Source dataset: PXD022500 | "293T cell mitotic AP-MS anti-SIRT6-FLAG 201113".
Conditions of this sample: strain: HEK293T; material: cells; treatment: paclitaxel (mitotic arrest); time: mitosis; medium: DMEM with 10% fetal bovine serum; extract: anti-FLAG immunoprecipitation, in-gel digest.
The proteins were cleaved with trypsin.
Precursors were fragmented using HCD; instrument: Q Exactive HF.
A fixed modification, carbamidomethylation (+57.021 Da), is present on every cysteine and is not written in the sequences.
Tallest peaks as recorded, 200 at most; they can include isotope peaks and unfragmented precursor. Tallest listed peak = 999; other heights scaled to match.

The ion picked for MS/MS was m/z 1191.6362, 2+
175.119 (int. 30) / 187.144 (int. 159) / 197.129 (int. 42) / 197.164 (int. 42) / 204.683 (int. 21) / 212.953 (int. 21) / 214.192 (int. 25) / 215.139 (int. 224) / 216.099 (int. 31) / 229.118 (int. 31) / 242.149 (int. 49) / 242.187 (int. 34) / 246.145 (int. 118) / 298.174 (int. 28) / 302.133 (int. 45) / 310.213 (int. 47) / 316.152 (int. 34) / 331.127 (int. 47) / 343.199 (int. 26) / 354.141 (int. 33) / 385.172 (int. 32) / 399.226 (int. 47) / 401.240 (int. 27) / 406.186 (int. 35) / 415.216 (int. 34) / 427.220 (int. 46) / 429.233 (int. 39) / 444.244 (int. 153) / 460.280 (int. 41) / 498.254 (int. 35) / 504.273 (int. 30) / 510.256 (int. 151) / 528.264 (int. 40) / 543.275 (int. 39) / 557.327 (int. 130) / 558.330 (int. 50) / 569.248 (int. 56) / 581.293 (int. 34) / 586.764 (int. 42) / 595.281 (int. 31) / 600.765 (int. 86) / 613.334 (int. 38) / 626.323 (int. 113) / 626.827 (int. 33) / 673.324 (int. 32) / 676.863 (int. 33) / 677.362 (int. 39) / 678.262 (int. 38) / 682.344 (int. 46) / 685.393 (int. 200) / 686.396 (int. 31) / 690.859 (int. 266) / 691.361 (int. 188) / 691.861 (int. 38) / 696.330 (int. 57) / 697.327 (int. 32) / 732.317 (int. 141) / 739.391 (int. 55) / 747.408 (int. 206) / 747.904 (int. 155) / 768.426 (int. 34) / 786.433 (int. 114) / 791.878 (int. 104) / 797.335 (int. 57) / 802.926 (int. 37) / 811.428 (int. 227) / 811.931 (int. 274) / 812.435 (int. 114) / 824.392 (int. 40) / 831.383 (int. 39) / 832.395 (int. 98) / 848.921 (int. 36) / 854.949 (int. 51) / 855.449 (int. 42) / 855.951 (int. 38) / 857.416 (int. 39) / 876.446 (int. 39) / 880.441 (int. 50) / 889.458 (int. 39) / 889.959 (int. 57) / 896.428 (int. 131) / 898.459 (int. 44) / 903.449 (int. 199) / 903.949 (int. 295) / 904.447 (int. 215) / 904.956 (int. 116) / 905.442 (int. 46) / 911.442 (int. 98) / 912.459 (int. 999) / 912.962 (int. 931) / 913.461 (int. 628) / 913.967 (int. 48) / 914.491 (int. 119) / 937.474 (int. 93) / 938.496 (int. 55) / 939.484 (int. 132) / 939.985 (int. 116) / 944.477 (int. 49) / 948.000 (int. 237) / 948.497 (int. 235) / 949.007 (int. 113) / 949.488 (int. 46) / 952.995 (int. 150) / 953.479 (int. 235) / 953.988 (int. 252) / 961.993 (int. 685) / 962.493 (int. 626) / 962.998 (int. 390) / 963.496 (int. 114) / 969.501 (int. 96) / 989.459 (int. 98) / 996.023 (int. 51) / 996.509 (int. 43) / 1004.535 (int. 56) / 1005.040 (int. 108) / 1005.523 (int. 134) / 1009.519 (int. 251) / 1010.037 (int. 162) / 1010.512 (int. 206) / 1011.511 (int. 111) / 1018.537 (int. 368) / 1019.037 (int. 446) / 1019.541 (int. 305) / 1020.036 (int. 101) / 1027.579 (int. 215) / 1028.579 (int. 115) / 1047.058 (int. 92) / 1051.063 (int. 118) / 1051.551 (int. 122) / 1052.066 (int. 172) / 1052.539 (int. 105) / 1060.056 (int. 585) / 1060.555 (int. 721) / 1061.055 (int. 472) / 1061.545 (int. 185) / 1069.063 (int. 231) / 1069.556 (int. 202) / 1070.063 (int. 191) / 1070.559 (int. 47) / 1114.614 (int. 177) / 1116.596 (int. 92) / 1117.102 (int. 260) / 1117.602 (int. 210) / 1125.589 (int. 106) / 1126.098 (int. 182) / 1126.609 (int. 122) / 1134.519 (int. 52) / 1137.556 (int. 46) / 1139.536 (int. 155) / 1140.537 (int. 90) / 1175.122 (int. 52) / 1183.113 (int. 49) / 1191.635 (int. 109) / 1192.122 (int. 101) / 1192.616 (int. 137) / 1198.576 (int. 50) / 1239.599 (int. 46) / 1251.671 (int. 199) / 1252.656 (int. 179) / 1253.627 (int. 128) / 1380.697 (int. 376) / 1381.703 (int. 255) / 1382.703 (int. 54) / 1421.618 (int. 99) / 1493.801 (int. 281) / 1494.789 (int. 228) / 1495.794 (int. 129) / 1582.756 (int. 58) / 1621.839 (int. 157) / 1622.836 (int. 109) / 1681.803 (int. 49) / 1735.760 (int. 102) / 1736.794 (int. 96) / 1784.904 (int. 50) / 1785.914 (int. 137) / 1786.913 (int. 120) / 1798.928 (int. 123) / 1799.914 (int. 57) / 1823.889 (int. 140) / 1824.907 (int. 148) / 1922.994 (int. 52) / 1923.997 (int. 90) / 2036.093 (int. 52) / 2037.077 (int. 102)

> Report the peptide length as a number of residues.
A total of 21 residues.

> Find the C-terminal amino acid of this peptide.
Asparagine, symbol N.

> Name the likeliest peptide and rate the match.
KLSDLQTQLSHEIQSDVLTIN
Confidence: 99%
Close rivals: none close

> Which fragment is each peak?
246.15 -> y2, 460.28 -> y4, 889.46 -> y8, 242.19 -> b2, 444.24 -> b4, 557.33 -> b5, 685.39 -> b6, 786.43 -> b7, 914.49 -> b8, 1027.58 -> b9, 1114.61 -> b10, 1251.67 -> b11, 1380.70 -> b12, 690.86 -> b12^2, 1493.80 -> b13, 747.41 -> b13^2, 1621.84 -> b14, 811.43 -> b14^2, 854.95 -> b15^2, 1823.89 -> b16, 912.46 -> b16^2, 1922.99 -> b17, 961.99 -> b17^2, 2036.09 -> b18, 1018.54 -> b18^2, 1069.06 -> b19^2, 1125.59 -> b20^2, 229.12 -> y2-NH3, 626.32 -> y11-NH3^2, 427.22 -> b4-NH3, 768.43 -> b7-H2O, 682.34 -> b12-NH3^2, 802.93 -> b14-NH3^2, 903.45 -> b16-H2O^2, 903.95 -> b16-NH3^2, 953.00 -> b17-H2O^2, 953.48 -> b17-NH3^2, 1009.52 -> b18-H2O^2, 1010.04 -> b18-NH3^2, 1060.06 -> b19-H2O^2, 1116.60 -> b20-H2O^2, 1117.10 -> b20-NH3^2, 214.19 -> a2, 1183.11 -> parent-NH3^2, 1191.64 -> parent^2, 187.14 -> LT-CO internal, 197.13 -> LT-H2O internal, 215.14 -> LT internal, 216.10 -> QS internal, 242.15 -> LQ internal, 302.13 -> SDV internal, 316.15 -> LSD internal, 331.13 -> QSD internal, 343.20 -> LQT internal, 354.14 -> SHE internal, 415.22 -> SDVL internal, 429.23 -> LSDL internal, 558.33 -> b5 isotope, 626.83 -> y11-NH3^2 isotope, 686.40 -> b6 isotope, 691.36 -> b12^2 isotope, 691.86 -> b12^2 2nd isotope, 747.90 -> b13^2 isotope, 811.93 -> b14^2 isotope, 812.44 -> b14^2 2nd isotope, 855.45 -> b15^2 isotope, 855.95 -> b15^2 2nd isotope, 904.45 -> b16-NH3^2 isotope, 904.96 -> b16-NH3^2 2nd isotope, 912.96 -> b16^2 isotope, 913.46 -> b16^2 2nd isotope, 913.97 -> b16^2 3rd isotope, 953.99 -> b17-NH3^2 isotope, 962.49 -> b17^2 isotope, 963.00 -> b17^2 2nd isotope, 963.50 -> b17^2 3rd isotope, 1019.04 -> b18^2 isotope, 1019.54 -> b18^2 2nd isotope, 1020.04 -> b18^2 3rd isotope, 1028.58 -> b9 isotope, 1060.56 -> b19-H2O^2 isotope, 1061.06 -> b19-H2O^2 2nd isotope, 1069.56 -> b19^2 isotope, 1070.06 -> b19^2 2nd isotope, 1070.56 -> b19^2 3rd isotope, 1117.60 -> b20-NH3^2 isotope, 1126.10 -> b20^2 isotope, 1126.61 -> b20^2 2nd isotope, 1381.70 -> b12 isotope, 1382.70 -> b12 2nd isotope, 1622.84 -> b14 isotope, 1824.91 -> b16 isotope, 1924.00 -> b17 isotope

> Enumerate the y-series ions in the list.
y2, y4 and y8.

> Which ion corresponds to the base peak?
The peak at m/z 912.459 is assigned to b16^2, which represents the first 16 residues (KLSDLQTQLSHEIQSD), charge 2+.

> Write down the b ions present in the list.
b2, b4, b5, b6, b7, b8, b9, b10, b11, b12, b13, b14, b15, b16, b17, b18, b19 and b20.

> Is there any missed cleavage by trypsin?
Uncut after K1; total 1.